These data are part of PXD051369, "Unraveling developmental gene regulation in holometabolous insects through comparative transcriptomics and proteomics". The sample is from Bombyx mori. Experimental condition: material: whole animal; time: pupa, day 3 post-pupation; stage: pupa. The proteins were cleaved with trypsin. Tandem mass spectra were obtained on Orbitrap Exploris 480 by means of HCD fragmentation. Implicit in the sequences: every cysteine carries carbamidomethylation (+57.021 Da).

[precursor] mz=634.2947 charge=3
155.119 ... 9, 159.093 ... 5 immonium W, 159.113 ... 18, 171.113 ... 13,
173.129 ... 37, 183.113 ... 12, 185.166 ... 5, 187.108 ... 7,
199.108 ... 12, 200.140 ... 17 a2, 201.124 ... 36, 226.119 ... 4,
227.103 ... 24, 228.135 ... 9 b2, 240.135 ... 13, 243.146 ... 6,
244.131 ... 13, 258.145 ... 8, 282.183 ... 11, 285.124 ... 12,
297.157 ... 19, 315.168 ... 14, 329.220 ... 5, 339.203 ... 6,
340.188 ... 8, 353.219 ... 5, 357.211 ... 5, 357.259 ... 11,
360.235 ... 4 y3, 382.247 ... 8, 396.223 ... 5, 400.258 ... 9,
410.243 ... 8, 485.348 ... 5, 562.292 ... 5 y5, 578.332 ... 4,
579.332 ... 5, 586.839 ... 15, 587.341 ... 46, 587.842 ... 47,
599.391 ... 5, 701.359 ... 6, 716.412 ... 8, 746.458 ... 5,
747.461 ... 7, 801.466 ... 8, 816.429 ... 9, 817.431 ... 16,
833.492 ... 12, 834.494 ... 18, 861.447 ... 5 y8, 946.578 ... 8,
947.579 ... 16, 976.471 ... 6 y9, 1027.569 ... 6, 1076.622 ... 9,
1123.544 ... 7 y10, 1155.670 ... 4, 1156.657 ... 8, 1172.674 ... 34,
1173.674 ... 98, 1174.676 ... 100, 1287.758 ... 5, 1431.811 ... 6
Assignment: NLFCGWFDADLSDKGR (very likely)
Modified residues: only the fixed ones | Monoisotopic mass: 1899.8574 Da | Error: +2.6 ppm | Intensity explained: 6% | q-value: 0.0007 | Source protein: Phosphoglycerate mutase (PGLYM, Q3S2I9) | Organism: Bombyx mori
Likely also present: LSVGLGSIPELSFNKPIK/3 at m/z 633.71, with b2 201.124, y4 485.348, y5 599.391, y6 746.458, y7 833.492, y8 946.578, y10 1172.674